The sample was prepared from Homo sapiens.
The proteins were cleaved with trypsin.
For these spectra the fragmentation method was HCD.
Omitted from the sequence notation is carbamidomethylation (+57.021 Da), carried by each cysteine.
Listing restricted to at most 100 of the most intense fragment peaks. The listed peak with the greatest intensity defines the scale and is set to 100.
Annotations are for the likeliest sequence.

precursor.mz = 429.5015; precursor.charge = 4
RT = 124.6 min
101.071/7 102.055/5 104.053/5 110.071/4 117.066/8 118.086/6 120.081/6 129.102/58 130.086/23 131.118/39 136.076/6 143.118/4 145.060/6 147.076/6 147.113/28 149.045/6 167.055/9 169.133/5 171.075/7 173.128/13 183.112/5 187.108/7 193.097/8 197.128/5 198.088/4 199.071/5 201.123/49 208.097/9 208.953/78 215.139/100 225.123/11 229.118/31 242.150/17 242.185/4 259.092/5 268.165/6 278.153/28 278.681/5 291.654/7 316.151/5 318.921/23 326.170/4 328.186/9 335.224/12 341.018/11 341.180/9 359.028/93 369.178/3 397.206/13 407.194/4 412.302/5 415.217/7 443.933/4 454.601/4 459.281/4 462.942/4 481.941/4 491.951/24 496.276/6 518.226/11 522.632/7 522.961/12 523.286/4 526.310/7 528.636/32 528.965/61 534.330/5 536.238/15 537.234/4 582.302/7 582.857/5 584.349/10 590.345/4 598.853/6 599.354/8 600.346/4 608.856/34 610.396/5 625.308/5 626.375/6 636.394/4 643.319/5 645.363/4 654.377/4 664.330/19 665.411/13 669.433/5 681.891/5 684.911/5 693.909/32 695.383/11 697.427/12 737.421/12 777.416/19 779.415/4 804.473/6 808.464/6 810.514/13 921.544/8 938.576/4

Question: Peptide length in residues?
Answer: Peptide length = 15 residues.

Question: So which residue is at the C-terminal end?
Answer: Lysine (K)

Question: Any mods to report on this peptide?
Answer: No modification to report.

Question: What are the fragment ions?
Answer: y1 (147.11), y2 (278.15), y3 (407.19), y4 (536.24), y5 (664.33), y6 (777.42), y10^2 (608.86), y11^3 (443.93), y12^2 (693.91), y12^3 (462.94), y13^2 (737.42), y13^3 (491.95), b2 (242.15), b9 (938.58), y1-H2O (129.10), y1-NH3 (130.09), y4-H2O (518.23), y10-NH3^2 (600.35), y12-H2O^2 (684.91), b2-NH3 (225.12), b4-NH3 (369.18), b7-NH3 (695.38), b8-NH3 (808.46), b9-NH3 (921.54), Imm-Q (101.07), Imm-E (102.06), Imm-M (104.05)

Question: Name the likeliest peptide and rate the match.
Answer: LQSGIGRLILKEEMK (99%)